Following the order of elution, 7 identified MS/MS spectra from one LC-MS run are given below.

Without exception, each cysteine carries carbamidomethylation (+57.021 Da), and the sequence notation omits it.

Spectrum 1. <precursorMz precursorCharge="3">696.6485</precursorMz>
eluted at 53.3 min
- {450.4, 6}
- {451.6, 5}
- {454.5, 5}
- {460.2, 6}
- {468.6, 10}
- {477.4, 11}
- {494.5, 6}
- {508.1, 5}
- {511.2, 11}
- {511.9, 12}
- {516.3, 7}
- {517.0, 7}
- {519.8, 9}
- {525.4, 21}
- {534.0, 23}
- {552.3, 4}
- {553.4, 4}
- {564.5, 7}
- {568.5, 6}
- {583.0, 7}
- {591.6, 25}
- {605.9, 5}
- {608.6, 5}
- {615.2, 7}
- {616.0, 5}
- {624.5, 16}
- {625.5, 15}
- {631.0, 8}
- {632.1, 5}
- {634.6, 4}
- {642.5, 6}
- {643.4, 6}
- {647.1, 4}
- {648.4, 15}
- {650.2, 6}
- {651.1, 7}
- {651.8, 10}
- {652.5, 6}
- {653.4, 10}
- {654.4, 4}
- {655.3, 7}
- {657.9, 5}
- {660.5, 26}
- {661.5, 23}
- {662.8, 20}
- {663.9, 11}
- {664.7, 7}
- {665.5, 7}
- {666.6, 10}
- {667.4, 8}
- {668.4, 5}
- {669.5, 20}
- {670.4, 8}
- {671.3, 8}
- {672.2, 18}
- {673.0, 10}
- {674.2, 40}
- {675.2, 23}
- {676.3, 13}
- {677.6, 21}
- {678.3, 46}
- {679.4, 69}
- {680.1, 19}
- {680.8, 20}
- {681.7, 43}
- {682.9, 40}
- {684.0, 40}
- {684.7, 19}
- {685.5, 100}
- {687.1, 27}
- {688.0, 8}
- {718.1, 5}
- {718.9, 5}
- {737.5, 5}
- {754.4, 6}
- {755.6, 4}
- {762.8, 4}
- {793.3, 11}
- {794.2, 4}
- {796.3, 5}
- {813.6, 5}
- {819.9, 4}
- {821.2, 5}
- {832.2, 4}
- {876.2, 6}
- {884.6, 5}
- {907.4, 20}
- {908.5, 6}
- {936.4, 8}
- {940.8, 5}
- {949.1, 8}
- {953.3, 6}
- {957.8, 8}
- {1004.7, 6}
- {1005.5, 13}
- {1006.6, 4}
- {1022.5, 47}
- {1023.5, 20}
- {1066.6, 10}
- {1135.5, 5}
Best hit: LCHSLNNNIDNNDNFQR
P(correct): 0.99
Cleavages seen: 7 of 16
Protein: Uncharacterized mitochondrial carrier YFR045W (YFR045W, P43617)
Taxon: Saccharomyces cerevisiae
Observed mass: 2086.924 Da
Residues the ladder does not order: L1-N8, D13-N14, F15-Q16
Marked peaks: {"450.4": "y3", "477.4": "b8 2+", "511.9": "y8 2+", "534.0": "b9 2+", "591.6": "b10 2+", "648.4": "b11 2+", "679.4": "y5", "793.3": "y6", "794.2": "y6 13C", "907.4": "y7", "908.5": "y7 13C", "953.3": "b8", "957.8": "b16 2+", "1022.5": "y8", "1023.5": "y8 13C", "1066.6": "b9", "1135.5": "y9"}

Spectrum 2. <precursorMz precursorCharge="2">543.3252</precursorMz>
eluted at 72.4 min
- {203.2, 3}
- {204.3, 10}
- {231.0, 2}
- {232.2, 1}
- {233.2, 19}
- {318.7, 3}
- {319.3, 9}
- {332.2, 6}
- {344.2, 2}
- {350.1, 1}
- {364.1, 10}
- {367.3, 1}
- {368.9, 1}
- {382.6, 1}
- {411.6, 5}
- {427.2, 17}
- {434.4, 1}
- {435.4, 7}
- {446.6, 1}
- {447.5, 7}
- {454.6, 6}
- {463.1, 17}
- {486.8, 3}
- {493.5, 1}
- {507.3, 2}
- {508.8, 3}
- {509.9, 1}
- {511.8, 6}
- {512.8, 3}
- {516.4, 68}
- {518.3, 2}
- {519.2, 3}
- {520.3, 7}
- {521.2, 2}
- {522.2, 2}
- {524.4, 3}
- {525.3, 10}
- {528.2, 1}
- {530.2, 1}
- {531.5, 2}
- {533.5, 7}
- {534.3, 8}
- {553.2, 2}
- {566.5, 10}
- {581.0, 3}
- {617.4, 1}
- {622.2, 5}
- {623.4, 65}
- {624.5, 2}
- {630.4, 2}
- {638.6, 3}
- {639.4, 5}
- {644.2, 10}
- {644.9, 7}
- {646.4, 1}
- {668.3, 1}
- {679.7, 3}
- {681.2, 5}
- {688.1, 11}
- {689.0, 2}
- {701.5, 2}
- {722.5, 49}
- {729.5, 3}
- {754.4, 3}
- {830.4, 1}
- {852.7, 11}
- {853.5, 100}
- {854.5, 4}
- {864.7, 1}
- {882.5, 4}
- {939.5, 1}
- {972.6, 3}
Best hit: AIGRIAGKDGK
P(correct): 0.90
Cleavages seen: 3 of 10
Protein: Pre-rRNA-processing protein PNO1 (PNO1, Q99216)
Taxon: Saccharomyces cerevisiae
Observed mass: 1084.636 Da
Residues the ladder does not order: A1-G7, G10-K11
Marked peaks: {"204.3": "y2", "319.3": "y3", "447.5": "y4", "639.4": "b7", "882.5": "b9"}

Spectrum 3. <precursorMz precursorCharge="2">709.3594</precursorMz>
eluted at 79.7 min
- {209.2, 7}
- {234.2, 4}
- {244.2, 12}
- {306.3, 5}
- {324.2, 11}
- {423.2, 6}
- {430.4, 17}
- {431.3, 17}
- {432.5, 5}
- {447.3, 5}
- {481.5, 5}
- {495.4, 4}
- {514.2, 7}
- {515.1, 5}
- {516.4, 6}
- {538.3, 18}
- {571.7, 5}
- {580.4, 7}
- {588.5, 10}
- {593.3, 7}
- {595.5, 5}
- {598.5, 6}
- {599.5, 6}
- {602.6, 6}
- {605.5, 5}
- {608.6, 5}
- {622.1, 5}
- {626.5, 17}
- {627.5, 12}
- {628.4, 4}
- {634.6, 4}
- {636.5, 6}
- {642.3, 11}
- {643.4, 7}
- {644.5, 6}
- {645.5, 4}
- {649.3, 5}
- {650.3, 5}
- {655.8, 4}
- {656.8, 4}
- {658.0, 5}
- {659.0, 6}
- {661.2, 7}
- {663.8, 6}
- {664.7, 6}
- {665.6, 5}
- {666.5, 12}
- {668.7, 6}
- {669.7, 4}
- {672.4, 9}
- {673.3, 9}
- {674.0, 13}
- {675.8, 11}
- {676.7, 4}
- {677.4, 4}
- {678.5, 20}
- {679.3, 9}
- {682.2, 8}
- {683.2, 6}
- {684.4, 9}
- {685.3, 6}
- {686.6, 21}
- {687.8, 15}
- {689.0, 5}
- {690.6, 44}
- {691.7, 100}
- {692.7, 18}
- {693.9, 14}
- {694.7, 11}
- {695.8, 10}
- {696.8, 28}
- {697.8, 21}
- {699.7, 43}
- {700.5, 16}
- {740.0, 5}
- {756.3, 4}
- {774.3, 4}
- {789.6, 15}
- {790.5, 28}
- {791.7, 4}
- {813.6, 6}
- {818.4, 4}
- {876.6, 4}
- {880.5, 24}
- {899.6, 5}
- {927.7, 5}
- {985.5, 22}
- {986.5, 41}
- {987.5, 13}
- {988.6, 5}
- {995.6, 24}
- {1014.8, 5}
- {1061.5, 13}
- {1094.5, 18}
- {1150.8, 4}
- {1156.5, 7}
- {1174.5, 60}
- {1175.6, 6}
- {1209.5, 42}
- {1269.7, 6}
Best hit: AHDVDGFATFIPK
P(correct): 0.99
Cleavages seen: 8 of 12
Protein: SRR1-like protein BER1 (BER1, Q06688)
Taxon: Saccharomyces cerevisiae
Observed mass: 1416.704 Da
Residues the ladder does not order: G6-A8, T9-F10, P12-K13
Marked peaks: {"209.2": "b2", "244.2": "y2", "306.3": "b3-H2O", "324.2": "b3", "423.2": "b4", "538.3": "b5", "674.0": "y12 2+", "813.6": "b8", "880.5": "y8", "995.6": "y9", "1061.5": "b10", "1094.5": "y10", "1174.5": "b11", "1175.6": "b11 13C", "1209.5": "y11"}

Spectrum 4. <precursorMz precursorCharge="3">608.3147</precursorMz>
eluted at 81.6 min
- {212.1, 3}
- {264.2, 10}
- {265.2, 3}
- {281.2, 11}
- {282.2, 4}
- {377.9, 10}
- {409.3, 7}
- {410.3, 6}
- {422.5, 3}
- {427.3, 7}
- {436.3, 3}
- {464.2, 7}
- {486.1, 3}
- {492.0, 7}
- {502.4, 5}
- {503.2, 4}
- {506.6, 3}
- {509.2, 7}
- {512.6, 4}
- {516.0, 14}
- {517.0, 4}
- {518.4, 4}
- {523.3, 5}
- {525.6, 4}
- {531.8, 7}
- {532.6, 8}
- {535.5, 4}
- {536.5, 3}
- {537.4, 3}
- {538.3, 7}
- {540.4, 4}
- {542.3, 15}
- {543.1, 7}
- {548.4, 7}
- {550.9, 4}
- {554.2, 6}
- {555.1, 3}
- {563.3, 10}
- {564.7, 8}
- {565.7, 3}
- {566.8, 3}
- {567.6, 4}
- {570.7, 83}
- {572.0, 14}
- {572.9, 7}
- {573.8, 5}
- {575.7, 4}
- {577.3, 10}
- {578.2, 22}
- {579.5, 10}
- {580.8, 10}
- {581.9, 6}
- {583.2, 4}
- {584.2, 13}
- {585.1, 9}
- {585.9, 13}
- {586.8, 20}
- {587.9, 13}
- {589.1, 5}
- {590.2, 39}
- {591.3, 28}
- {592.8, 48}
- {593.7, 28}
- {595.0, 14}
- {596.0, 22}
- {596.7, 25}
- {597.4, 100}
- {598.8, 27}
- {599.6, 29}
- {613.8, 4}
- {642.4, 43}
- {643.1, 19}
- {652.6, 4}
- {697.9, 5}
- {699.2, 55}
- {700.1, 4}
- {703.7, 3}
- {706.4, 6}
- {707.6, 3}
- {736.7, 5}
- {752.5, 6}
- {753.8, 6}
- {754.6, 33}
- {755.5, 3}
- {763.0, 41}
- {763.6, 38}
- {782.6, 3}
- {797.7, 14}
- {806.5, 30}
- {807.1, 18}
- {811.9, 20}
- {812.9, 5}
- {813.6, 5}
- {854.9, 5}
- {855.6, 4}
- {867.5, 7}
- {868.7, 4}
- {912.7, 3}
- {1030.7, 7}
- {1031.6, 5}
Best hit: NPSQIVTTLDHDIQNK
P(correct): 0.99
Cleavages seen: 9 of 15
Protein: Homoaconitase, mitochondrial (LYS4, P49367)
Taxon: Saccharomyces cerevisiae
Observed mass: 1821.922 Da
Residues the ladder does not order: T8-D10, H11-D12, I13-K16
Marked peaks: {"212.1": "b2", "281.2": "b3-H2O", "377.9": "y6 2+", "427.3": "b4", "502.4": "y4", "540.4": "b5", "542.3": "y9 2+", "570.7": "y15 3+", "592.8": "y10 2+", "595.0": "b11-H2O 2+", "642.4": "y11 2+", "699.2": "y12 2+", "754.6": "y6", "755.5": "y6 13C", "763.0": "y13 2+", "806.5": "y14 2+"}

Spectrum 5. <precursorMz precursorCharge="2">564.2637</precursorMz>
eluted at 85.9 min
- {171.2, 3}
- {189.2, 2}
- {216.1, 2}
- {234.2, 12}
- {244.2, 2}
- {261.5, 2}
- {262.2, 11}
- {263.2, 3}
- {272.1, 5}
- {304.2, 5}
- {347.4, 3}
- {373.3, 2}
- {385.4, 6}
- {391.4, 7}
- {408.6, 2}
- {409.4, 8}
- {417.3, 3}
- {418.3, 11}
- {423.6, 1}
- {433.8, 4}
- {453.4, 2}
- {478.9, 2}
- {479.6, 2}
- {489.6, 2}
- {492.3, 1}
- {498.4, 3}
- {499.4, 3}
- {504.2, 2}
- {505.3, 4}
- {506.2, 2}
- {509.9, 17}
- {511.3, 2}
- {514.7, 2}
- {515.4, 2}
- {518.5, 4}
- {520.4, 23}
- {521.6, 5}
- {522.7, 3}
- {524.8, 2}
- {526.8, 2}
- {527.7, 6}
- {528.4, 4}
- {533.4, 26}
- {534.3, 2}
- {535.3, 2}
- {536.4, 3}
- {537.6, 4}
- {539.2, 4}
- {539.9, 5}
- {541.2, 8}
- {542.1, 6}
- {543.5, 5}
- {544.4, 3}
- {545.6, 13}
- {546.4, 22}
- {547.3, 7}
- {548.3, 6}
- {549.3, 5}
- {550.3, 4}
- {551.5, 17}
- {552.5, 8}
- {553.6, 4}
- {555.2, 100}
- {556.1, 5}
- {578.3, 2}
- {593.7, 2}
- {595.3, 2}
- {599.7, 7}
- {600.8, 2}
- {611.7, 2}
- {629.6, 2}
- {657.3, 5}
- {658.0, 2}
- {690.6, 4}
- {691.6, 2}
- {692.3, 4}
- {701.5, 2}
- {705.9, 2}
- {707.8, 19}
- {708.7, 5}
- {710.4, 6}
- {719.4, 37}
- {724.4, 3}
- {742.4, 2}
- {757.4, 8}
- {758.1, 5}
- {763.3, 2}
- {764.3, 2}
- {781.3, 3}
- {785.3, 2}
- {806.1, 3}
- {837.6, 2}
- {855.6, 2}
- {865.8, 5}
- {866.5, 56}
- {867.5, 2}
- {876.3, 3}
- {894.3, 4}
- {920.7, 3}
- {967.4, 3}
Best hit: CTFWDAISK
P(correct): 0.99
Cleavages seen: 5 of 8
Protein: Pre-mRNA-splicing factor PRP11 (PRP11, Q07350)
Taxon: Saccharomyces cerevisiae
Observed mass: 1126.513 Da
Residues the ladder does not order: C1-T2, I7-K9
Marked peaks: {"234.2": "y2 or a2", "262.2": "b2", "347.4": "y3", "409.4": "b3", "418.3": "y4", "533.4": "y5", "534.3": "y5 13C", "555.2": "parent-H2O 2+", "692.3": "b5-H2O", "710.4": "b5", "719.4": "y6", "781.3": "b6", "866.5": "y7", "867.5": "y7 13C"}

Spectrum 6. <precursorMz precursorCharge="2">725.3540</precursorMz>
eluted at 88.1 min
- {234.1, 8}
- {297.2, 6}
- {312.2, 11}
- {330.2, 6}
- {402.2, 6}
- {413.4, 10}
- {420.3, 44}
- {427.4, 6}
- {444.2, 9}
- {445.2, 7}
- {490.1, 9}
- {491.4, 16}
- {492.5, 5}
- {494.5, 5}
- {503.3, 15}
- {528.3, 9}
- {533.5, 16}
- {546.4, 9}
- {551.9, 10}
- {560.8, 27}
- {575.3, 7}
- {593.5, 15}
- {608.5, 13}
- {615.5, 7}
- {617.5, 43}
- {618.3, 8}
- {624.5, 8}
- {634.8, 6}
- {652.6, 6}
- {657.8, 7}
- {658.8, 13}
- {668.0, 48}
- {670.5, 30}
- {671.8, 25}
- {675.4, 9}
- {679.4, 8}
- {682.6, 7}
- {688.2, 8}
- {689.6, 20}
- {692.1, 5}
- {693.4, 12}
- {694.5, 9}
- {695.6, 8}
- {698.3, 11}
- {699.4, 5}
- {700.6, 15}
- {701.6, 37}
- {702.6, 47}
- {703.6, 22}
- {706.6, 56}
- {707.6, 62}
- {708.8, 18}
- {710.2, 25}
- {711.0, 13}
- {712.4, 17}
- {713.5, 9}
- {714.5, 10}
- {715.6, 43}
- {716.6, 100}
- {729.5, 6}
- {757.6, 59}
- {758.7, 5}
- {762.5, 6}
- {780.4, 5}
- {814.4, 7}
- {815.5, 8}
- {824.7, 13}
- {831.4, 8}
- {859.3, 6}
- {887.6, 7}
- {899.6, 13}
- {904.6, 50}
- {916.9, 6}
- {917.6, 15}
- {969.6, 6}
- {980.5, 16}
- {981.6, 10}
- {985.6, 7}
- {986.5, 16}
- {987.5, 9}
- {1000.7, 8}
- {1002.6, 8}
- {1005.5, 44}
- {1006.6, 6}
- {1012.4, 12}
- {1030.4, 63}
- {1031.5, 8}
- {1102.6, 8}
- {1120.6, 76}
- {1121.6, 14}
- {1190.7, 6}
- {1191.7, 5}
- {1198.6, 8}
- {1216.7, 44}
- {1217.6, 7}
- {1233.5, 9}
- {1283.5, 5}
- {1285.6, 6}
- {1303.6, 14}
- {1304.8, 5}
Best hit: DTIDTFSHIWSK
P(correct): 0.99
Cleavages seen: 11 of 11
Protein: U3 small nucleolar RNA-associated protein 20 (UTP20, P35194)
Taxon: Saccharomyces cerevisiae
Observed mass: 1448.693 Da
Residues the ladder does not order: none
Marked peaks: {"234.1": "y2", "312.2": "b3-H2O", "330.2": "b3", "402.2": "y3-H2O", "420.3": "y3", "427.4": "b4-H2O", "503.3": "y8 2+", "528.3": "b5-H2O", "533.5": "y4", "546.4": "b5", "560.8": "y9 2+", "617.5": "y10 2+", "668.0": "y11 2+", "670.5": "y5", "675.4": "b6-H2O", "693.4": "b6", "716.6": "parent-H2O 2+", "757.6": "y6", "758.7": "y6 13C", "762.5": "b7-H2O", "780.4": "b7", "887.6": "y7-NH3", "899.6": "b8-H2O", "904.6": "y7", "917.6": "b8", "1005.5": "y8", "1006.6": "y8 13C", "1012.4": "b9-H2O", "1030.4": "b9", "1031.5": "b9 13C", "1102.6": "y9-H2O", "1120.6": "y9", "1121.6": "y9 13C", "1198.6": "b10-H2O", "1216.7": "b10", "1217.6": "b10 13C", "1233.5": "y10", "1285.6": "b11-H2O", "1303.6": "b11", "1304.8": "b11 13C"}

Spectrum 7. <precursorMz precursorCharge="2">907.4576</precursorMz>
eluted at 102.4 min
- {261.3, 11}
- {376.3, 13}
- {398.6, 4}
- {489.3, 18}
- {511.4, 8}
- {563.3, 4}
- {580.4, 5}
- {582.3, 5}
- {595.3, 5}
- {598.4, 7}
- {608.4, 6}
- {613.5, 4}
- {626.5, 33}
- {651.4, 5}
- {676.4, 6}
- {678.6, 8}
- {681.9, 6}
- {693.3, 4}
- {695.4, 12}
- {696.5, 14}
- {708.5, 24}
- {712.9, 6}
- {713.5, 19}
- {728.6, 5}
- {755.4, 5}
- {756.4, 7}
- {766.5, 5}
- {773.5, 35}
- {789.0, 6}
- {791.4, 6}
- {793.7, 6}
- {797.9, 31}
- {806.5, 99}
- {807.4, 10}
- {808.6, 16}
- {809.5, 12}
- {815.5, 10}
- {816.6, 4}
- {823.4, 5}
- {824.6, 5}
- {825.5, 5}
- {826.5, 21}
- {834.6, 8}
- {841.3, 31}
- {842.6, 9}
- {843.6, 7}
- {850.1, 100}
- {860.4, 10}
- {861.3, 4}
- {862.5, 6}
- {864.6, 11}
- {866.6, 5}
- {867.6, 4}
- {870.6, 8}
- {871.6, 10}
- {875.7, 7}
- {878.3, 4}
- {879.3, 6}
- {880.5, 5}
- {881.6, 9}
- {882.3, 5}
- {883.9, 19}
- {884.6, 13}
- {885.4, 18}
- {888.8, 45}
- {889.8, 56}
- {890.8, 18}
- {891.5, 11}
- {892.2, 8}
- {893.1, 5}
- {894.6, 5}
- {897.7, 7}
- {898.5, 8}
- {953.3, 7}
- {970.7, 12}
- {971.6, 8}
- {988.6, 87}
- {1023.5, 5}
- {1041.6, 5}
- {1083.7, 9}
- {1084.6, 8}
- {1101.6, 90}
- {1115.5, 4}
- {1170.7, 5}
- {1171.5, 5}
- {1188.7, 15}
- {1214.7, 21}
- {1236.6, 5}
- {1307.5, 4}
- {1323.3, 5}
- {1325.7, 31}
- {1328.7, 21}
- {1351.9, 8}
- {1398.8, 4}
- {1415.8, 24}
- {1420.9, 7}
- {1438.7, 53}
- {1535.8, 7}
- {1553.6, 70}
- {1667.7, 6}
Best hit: DSPVSNILSQFHIDNK
P(correct): 0.99
Cleavages seen: 13 of 15
Protein: Enolase-phosphatase E1 (UTR4, P32626)
Taxon: Saccharomyces cerevisiae
Observed mass: 1812.901 Da
Residues the ladder does not order: P3-V4, S9-Q10
Marked peaks: {"261.3": "y2", "376.3": "y3", "489.3": "y4", "582.3": "b6-H2O", "626.5": "y5", "695.4": "b7-H2O", "696.5": "b7-NH3", "708.5": "y12 2+", "713.5": "b7", "755.4": "y6-H2O", "756.4": "y6-NH3", "773.5": "y6", "806.5": "y14 2+", "808.6": "b8-H2O", "826.5": "b8", "850.1": "y15 2+", "898.5": "parent-H2O 2+", "988.6": "y8", "1023.5": "b10-H2O", "1041.6": "b10", "1083.7": "y9-H2O", "1101.6": "y9", "1170.7": "b11-H2O", "1188.7": "b11", "1214.7": "y10", "1325.7": "b12", "1328.7": "y11", "1398.8": "y12-NH3", "1415.8": "y12", "1420.9": "b13-H2O", "1438.7": "b13", "1535.8": "b14-H2O", "1667.7": "b15"}

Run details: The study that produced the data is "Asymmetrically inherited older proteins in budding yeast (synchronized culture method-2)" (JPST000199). The sample under study is from Saccharomyces cerevisiae. The study seeks yeast proteins whose older copies are preferentially retained by mother cells at division, which may contribute to replicative aging. Virgin G1 cells were grown through one synchronized cycle while newly synthesized proteins were labelled with stable-isotope amino acids; mother and daughter cells were then separated and their proteomes analysed in three datasets, each fractionated. Experimental condition: run type: fraction series; material: mother cells; time: one synchronized cell cycle from virgin G1 cells; fraction: 8. Proteolytic enzyme: trypsin. The instrument was LTQ Orbitrap. Fragments were measured at unit resolution, so match them within 0.5 m/z.